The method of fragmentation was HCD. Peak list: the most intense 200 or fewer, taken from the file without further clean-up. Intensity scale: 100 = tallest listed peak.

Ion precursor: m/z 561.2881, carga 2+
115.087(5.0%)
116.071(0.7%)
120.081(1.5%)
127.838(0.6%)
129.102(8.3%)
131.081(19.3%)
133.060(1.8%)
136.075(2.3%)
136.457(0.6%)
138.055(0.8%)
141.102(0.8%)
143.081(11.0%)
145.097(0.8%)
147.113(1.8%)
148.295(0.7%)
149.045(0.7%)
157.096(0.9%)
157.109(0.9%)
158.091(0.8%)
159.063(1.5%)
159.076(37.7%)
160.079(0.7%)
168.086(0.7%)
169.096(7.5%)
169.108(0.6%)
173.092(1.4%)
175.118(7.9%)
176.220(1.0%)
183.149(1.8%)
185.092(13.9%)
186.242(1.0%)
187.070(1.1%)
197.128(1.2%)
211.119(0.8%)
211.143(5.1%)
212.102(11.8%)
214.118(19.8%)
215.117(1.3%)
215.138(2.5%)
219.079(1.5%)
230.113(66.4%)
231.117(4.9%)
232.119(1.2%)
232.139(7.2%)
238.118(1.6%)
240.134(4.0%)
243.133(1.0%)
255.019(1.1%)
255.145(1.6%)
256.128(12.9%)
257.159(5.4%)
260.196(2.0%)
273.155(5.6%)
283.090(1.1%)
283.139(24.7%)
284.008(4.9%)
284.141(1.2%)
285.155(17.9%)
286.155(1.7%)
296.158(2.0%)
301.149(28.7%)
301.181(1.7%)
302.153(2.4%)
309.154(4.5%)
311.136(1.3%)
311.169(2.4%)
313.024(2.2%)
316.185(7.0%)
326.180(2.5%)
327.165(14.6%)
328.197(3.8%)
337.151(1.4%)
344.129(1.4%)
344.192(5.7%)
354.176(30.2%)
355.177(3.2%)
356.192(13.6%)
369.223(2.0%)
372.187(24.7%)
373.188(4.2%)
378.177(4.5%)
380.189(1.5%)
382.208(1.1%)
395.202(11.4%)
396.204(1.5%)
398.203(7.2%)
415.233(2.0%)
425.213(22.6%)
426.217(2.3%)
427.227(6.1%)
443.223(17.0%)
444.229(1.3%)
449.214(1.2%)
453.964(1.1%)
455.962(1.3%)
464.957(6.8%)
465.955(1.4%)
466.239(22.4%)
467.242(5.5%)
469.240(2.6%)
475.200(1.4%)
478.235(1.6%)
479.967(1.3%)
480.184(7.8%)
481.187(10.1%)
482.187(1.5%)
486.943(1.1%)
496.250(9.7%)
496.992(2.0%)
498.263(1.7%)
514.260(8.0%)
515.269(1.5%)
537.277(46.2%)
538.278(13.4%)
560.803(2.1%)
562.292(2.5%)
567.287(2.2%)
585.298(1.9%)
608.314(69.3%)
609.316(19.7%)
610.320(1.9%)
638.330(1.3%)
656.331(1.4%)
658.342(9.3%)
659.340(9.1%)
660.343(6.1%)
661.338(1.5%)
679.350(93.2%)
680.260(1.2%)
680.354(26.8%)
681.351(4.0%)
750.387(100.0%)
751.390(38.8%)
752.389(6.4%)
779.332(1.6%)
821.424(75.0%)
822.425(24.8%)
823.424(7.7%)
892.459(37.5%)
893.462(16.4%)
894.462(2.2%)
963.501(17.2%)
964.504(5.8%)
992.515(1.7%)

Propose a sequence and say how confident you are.
SAAAAAAAAAYGR [99%]

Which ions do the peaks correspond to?
int(AA-CO) at 115.087 | a2 at 131.081 | immonium Y at 136.075 | int(AA) at 143.081 | y1-H2O at 157.109 | y1-NH3 at 158.091 | b2 at 159.076 | b2 13C at 160.079 | y1 at 175.118 | b3-H2O at 212.102 | int(AAA) at 214.118 | b3 at 230.113 | b3 13C at 231.117 | b3 13C2 at 232.119 | y2 at 232.139 | a4 at 273.155 | b4-H2O at 283.139 | b4-H2O 13C at 284.141 | int(AAAA) at 285.155 | int(AAAA) 13C at 286.155 | b4 at 301.149 | b4 13C at 302.153 | a5 at 344.192 | b5-H2O at 354.176 | b5-H2O 13C at 355.177 | b5 at 372.187 | b5 13C at 373.188 | y3-NH3 at 378.177 | y3 at 395.202 | y3 13C at 396.204 | b6-H2O at 425.213 | b6-H2O 13C at 426.217 | b6 at 443.223 | b6 13C at 444.229 | y4-NH3 at 449.214 | y4 at 466.239 | y4 13C at 467.242 | b7-H2O at 496.250 | b7 at 514.260 | y5 at 537.277 | y5 13C at 538.278 | b8-H2O at 567.287 | b8 at 585.298 | y6 at 608.314 | y6 13C at 609.316 | y6 13C2 at 610.320 | b9-H2O at 638.330 | b9 at 656.331 | y7 at 679.350 | y7 13C at 680.354 | y7 13C2 at 681.351 | y8 at 750.387 | y8 13C at 751.390 | y8 13C2 at 752.389 | y9 at 821.424 | y9 13C at 822.425 | y9 13C2 at 823.424 | y10 at 892.459 | y10 13C at 893.462 | y10 13C2 at 894.462 | y11 at 963.501 | y11 13C at 964.504